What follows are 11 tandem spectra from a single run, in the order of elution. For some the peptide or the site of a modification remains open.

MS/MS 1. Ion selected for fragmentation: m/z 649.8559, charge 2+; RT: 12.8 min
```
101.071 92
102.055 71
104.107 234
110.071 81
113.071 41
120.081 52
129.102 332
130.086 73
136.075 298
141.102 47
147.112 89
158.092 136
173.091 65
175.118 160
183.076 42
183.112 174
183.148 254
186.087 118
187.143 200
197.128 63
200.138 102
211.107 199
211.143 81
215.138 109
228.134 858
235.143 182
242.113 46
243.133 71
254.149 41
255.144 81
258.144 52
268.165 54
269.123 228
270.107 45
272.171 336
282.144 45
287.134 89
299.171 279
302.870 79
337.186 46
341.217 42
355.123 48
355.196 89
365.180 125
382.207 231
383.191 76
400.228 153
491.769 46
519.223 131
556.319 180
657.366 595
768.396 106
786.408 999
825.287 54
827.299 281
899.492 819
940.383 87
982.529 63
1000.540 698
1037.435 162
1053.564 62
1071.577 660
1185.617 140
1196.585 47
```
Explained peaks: [(175.118, "y1"), (272.171, "y2"), (400.228, "y3"), (556.319, "y4"), (657.366, "y5"), (786.408, "y6"), (1000.540, "y8"), (1071.577, "y9"), (1185.617, "y10"), (228.134, "b2"), (299.171, "b3"), (158.092, "y1-NH3"), (255.144, "y2-NH3"), (768.396, "y6-H2O"), (982.529, "y8-H2O"), (491.769, "y8-H2O^2"), (1053.564, "y9-H2O"), (211.107, "b2-NH3"), (282.144, "b3-NH3"), (382.207, "b4-H2O"), (383.191, "b4-NH3"), (200.138, "a2"), (173.091, "int. AT"), (186.087, "int. NA"), (187.143, "int. TL-CO"), (197.128, "int. TL-H2O"), (215.138, "int. TL"), (243.133, "int. LE"), (258.144, "int. TK[Formyl]"), (269.123, "int. NAT-H2O"), (287.134, "int. NAT"), (101.071, "Q immonium"), (102.055, "E immonium")]
Suggested sequence: INATLETK[Formyl]QPR (prob. 90%)
Error: -1.4 ppm | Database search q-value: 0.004 | Order taken from the database: T4-L5

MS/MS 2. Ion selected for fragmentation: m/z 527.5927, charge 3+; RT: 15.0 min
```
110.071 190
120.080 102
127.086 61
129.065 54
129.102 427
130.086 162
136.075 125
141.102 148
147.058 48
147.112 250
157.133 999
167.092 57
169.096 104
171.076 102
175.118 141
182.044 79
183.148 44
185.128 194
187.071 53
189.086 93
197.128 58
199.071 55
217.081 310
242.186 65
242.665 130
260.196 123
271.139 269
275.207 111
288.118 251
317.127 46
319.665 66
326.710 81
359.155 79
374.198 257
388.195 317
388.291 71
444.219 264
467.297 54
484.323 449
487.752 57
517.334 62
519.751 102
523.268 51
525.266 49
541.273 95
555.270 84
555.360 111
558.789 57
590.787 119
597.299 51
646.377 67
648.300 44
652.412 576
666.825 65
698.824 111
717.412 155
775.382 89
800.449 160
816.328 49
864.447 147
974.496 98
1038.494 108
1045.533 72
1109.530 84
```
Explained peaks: no assignments
Suggested sequence: unidentified

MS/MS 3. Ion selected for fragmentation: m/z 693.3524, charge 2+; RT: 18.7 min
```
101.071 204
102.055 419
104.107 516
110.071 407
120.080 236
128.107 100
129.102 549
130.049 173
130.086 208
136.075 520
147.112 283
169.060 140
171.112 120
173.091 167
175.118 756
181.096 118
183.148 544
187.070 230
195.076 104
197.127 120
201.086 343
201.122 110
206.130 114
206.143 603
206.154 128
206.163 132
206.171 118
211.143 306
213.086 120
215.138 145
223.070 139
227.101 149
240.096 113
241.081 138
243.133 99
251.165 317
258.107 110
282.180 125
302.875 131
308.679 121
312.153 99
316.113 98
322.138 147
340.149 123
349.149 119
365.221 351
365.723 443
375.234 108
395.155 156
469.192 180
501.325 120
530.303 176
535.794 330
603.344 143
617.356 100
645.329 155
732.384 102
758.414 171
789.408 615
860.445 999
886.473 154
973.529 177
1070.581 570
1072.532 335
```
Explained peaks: [(175.118, "y1"), (375.234, "y3"), (603.344, "y5"), (732.384, "y6"), (789.408, "y7"), (860.445, "y8"), (973.529, "y9"), (1070.581, "y10"), (535.794, "y10^2"), (187.070, "b2"), (316.113, "b3"), (169.060, "b2-H2O"), (395.155, "b4-H2O"), (102.055, "a1"), (240.096, "int. AGE-H2O"), (258.107, "int. AGE"), (282.180, "int. PLA")]
Suggested sequence: EGQ[Deamidated]PLAGEEVSIR (prob. 90%)
Error: +4.9 ppm | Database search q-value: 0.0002 | From protein: Myosin-binding protein C, cardiac-type (Mybpc3, O70468) | Order taken from the database: E1-G2, E9-V10, S11-I12

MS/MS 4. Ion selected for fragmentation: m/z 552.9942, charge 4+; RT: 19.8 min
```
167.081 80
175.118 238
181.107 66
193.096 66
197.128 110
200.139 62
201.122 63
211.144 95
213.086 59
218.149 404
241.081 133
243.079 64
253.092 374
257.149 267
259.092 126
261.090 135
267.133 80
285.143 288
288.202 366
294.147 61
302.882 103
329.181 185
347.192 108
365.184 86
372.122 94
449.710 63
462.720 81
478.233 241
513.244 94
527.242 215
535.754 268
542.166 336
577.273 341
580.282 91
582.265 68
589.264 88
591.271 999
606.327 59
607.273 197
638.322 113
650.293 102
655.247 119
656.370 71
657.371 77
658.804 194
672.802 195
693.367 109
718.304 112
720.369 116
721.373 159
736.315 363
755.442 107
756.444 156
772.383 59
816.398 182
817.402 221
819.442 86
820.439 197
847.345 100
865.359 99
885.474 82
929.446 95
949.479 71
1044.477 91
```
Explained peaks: [(218.149, "y2"), (347.192, "y3"), (478.233, "y4"), (607.273, "y5"), (736.315, "y6"), (865.359, "y7"), (253.092, "b2"), (542.166, "b4"), (655.247, "b5"), (462.720, "b7^2"), (527.242, "b8^2"), (591.271, "b9^2"), (672.802, "b10^2"), (200.139, "y2-H2O"), (201.122, "y2-NH3"), (329.181, "y3-H2O"), (589.264, "y5-H2O"), (718.304, "y6-H2O"), (847.345, "y7-H2O"), (582.265, "b9-H2O^2"), (241.081, "int. EE-H2O"), (243.079, "int. EM-H2O"), (259.092, "int. EE"), (261.090, "int. EM"), (577.273, "int. REQY")]
Suggested sequence: HDC[Propionamide]DLLREQYEEEMEAK (prob. 75%)

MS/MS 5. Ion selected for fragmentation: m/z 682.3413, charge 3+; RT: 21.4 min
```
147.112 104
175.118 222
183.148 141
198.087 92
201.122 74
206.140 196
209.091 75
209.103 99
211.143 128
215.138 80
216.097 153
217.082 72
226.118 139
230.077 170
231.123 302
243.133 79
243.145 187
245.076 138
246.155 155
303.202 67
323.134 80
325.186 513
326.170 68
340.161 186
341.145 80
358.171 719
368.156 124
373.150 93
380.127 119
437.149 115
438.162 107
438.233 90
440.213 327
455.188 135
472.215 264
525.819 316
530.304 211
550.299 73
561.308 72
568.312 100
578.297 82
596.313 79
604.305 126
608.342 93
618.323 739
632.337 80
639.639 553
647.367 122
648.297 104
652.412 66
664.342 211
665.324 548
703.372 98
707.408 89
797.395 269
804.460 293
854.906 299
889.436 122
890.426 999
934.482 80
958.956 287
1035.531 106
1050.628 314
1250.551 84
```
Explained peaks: [(175.118, "y1"), (530.304, "y4"), (604.305, "y10^2"), (797.395, "y14^2"), (854.906, "y15^2"), (890.426, "y16^2"), (958.956, "y17^2"), (639.639, "y17^3")]
Suggested sequence: KHADSVAELGEQIDNLQR and a sodium ion in place of a proton (+21.982 Da), position not fixed by the fragments (prob. 40%) / LEAAVAQSEQQGEAALSDAR selected as M+1 (prob. 30%)
More than one peptide fits the precursor and some of the fragments.

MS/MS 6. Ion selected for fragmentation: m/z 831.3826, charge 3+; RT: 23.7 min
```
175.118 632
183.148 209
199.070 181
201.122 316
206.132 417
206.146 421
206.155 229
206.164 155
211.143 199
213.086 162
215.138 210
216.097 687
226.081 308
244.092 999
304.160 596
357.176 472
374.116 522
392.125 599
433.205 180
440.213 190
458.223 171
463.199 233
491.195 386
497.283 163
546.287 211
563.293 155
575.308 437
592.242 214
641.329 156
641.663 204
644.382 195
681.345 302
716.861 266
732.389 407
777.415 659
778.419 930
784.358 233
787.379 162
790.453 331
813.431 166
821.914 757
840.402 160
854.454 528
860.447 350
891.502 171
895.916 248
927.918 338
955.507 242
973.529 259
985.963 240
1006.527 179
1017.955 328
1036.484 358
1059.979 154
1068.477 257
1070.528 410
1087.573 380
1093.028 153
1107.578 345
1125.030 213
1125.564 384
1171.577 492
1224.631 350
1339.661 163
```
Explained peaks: [(175.118, "y1"), (304.160, "y2"), (433.205, "y3"), (546.287, "y4"), (732.389, "y6"), (860.447, "y7"), (973.529, "y8"), (1087.573, "y9"), (1224.631, "y10"), (1339.661, "y11"), (1017.955, "y16^2"), (1068.477, "y17^2"), (1125.030, "y18^2"), (244.092, "b2"), (357.176, "b3"), (458.223, "b4"), (955.507, "y8-H2O"), (927.918, "y15-NH3^2"), (985.963, "y16-CH4SO^2"), (1036.484, "y17-CH4SO^2"), (1059.979, "y17-NH3^2"), (1093.028, "y18-CH4SO^2"), (226.081, "b2-H2O"), (440.213, "b4-H2O"), (216.097, "a2")]
Suggested sequence: NELTYQM[Oxidation]EQDHNLQSVLQ[Deamidated]ER (prob. 99%)
Error: -1.0 ppm | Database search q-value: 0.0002 | From protein: ATP-dependent RNA helicase A (Dhx9, O70133) | Order taken from the database: N1-E2, Y5-Q9, S15-V16

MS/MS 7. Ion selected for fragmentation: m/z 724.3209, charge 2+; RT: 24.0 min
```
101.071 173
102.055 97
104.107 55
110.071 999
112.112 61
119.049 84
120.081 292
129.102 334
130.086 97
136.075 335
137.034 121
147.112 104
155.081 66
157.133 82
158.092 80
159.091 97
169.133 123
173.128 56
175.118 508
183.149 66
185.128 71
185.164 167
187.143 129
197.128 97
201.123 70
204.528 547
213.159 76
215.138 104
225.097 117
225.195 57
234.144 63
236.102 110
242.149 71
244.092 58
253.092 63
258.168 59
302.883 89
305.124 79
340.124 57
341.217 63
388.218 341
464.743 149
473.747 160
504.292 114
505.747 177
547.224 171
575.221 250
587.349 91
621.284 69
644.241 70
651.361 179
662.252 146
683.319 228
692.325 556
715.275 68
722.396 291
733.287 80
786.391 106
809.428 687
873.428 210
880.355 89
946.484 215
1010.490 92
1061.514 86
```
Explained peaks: no assignments
Suggested sequence: unidentified

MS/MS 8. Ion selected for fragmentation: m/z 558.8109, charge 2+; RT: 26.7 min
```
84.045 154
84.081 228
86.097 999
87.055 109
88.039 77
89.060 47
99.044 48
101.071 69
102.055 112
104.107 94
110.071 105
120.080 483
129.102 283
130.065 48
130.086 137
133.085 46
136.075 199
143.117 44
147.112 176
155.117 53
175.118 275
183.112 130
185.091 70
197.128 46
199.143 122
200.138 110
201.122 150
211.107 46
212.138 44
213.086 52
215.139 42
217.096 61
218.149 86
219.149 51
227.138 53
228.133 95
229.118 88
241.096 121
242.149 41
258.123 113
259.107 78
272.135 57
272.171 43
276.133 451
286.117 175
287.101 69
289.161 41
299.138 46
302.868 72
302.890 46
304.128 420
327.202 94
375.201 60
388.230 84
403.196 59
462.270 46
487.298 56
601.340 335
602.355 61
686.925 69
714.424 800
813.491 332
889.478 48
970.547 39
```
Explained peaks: [(175.118, "y1"), (289.161, "y2"), (388.230, "y3"), (487.298, "y4"), (601.340, "y5"), (714.424, "y6"), (813.491, "y7"), (304.128, "b2"), (403.196, "b3"), (272.135, "y2-NH3"), (286.117, "b2-H2O"), (287.101, "b2-NH3"), (276.133, "a2"), (375.201, "a3"), (199.143, "int. VV"), (200.138, "int. IN-CO"), (228.133, "int. IN"), (327.202, "int. VIN"), (86.097, "L/I immonium"), (87.055, "N immonium"), (120.080, "F immonium")]
Suggested sequence: [Acetyl]-NFVINVVNR (prob. 65%)

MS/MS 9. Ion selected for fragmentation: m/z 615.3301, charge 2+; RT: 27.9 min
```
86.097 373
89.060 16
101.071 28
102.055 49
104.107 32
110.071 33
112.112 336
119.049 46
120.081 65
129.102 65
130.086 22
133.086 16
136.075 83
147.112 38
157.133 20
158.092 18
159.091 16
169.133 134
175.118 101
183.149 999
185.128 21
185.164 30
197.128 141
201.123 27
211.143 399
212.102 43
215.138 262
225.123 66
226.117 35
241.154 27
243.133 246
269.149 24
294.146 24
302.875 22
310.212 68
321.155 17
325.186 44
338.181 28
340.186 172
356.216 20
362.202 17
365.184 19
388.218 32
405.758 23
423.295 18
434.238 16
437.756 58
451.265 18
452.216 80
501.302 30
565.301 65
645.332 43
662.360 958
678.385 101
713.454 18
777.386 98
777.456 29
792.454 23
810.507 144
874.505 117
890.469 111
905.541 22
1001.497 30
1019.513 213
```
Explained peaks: [(175.118, "y1"), (338.181, "y2"), (451.265, "y3"), (662.360, "y5"), (777.386, "y6"), (890.469, "y7"), (1019.513, "y8"), (211.143, "b2"), (340.186, "b3"), (158.092, "y1-NH3"), (321.155, "y2-NH3"), (434.238, "y3-NH3"), (645.332, "y5-NH3"), (1001.497, "y8-H2O"), (183.149, "a2"), (212.102, "int. PN"), (215.138, "int. LE-CO"), (225.123, "int. LE-H2O"), (243.133, "int. LE"), (325.186, "int. PNL"), (356.216, "int. LEL"), (86.097, "L/I immonium"), (102.055, "E immonium"), (136.075, "Y immonium")]
Suggested sequence: [Delta:H(2)C(2)]-ALELDPNLYR (prob. 85%)
Error: +0.4 ppm | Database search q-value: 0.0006 | Order taken from the database: A1-L2, P6-N7

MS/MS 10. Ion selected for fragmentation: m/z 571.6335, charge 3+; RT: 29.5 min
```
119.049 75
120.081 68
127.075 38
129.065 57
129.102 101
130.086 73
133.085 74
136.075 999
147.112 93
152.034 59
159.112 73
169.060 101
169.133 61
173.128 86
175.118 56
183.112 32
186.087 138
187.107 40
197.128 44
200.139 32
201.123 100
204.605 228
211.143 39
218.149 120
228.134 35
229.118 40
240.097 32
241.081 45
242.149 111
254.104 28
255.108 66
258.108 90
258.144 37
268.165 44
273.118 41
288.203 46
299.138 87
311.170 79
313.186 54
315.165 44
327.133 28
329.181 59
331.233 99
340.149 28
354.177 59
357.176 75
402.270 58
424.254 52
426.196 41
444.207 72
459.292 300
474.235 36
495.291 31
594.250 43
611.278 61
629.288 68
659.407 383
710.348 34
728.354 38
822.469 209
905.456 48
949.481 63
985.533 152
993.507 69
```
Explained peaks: [(147.112, "y1"), (218.149, "y2"), (331.233, "y3"), (402.270, "y4"), (459.292, "y5"), (659.407, "y7"), (822.469, "y8"), (985.533, "y9"), (186.087, "b2"), (273.118, "b3"), (629.288, "b6"), (728.354, "b7"), (129.102, "y1-H2O"), (130.086, "y1-NH3"), (200.139, "y2-H2O"), (201.123, "y2-NH3"), (169.060, "b2-NH3"), (255.108, "b3-H2O"), (354.177, "b4-H2O"), (611.278, "b6-H2O"), (710.348, "b7-H2O"), (129.065, "int. GA"), (159.112, "int. SV-CO"), (187.107, "int. SV"), (228.134, "int. VQ"), (229.118, "int. Q[Deamidated]V"), (242.149, "int. IGA"), (258.108, "int. QQ[Deamidated]"), (258.144, "int. SIG"), (299.138, "int. YY-CO"), (313.186, "int. GALA"), (315.165, "int. QSV"), (327.133, "int. YY"), (329.181, "int. SIGA"), (357.176, "int. VQQ[Deamidated]"), (444.207, "int. SVQQ[Deamidated]"), (136.075, "Y immonium")]
Suggested sequence: GQSVQQ[Deamidated]VYYSIGALAK (prob. 55%) / GQSVQ[Deamidated]QVYYSIGALAK (prob. 45%)
Too few site-determining ions to place the modification firmly.
From protein: Myosin-6 (Myh6, Q02566)

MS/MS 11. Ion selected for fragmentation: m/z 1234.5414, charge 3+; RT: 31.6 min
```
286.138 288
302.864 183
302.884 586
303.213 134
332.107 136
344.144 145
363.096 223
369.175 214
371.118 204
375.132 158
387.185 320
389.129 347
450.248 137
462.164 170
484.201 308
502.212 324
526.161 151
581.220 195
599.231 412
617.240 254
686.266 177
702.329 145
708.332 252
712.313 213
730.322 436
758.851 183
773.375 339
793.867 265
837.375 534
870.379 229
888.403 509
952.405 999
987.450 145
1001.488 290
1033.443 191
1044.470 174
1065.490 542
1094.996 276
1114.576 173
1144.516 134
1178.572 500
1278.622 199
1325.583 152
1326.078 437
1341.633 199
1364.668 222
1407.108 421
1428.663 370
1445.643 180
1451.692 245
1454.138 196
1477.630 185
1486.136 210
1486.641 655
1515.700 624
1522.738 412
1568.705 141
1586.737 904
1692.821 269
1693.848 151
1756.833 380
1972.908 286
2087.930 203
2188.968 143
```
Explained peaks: [(303.213, "y2"), (450.248, "y3"), (708.332, "y5"), (837.375, "y6"), (952.405, "y7"), (1065.490, "y8"), (1178.572, "y9"), (1341.633, "y10"), (1428.663, "y11"), (1515.700, "y12"), (1586.737, "y13"), (793.867, "y13^2"), (1756.833, "y15"), (1972.908, "y17"), (2087.930, "y18"), (1044.470, "y18^2"), (2188.968, "y19"), (1094.996, "y19^2"), (1325.583, "y23^2"), (1407.108, "y24^2"), (1486.136, "y26^2"), (286.138, "b3"), (387.185, "b4"), (502.212, "b5"), (617.240, "b6"), (730.322, "b7"), (773.375, "y6-CH4SO"), (888.403, "y7-CH4SO"), (1001.488, "y8-CH4SO"), (1114.576, "y9-CH4SO"), (1364.668, "y11-CH4SO"), (1451.692, "y12-CH4SO"), (1522.738, "y13-CH4SO"), (1568.705, "y13-H2O"), (1454.138, "y26-CH4SO^2"), (1477.630, "y26-NH3^2"), (369.175, "b4-H2O"), (484.201, "b5-H2O"), (599.231, "b6-H2O"), (712.313, "b7-H2O"), (870.379, "b9-H2O"), (1033.443, "b10-H2O"), (702.329, "a7"), (332.107, "int. TDD"), (344.144, "int. DDL"), (363.096, "int. SC[Carbamidomethyl]D"), (375.132, "int. C[Carbamidomethyl]DV"), (389.129, "int. GTDD"), (462.164, "int. SC[Carbamidomethyl]DV"), (526.161, "int. YSC[Carbamidomethyl]D"), (1326.078, "y23^2 isotope"), (1486.641, "y26^2 isotope")]
Suggested sequence: DLGTDDLGTYSC[Carbamidomethyl]DVTDTDGIASSYLIDEEEM[Oxidation]KR selected as M+1 (prob. 99%)
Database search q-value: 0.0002 | From protein: Myomesin-1 (Myom1, Q62234) | Order taken from the database: D1-G3, G8-T9, S11-V14, T17-D18, G19-I20, K32-R33

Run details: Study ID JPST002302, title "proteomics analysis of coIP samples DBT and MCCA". This one is from Mus musculus. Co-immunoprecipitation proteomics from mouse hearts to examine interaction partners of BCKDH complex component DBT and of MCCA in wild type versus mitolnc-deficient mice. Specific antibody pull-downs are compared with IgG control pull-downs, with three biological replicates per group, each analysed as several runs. Conditions of this sample: genotype: wild type; treatment: anti-MCCA antibody pull-down. Cleaved with trypsin. Data were collected with HCD fragmentation on Q Exactive.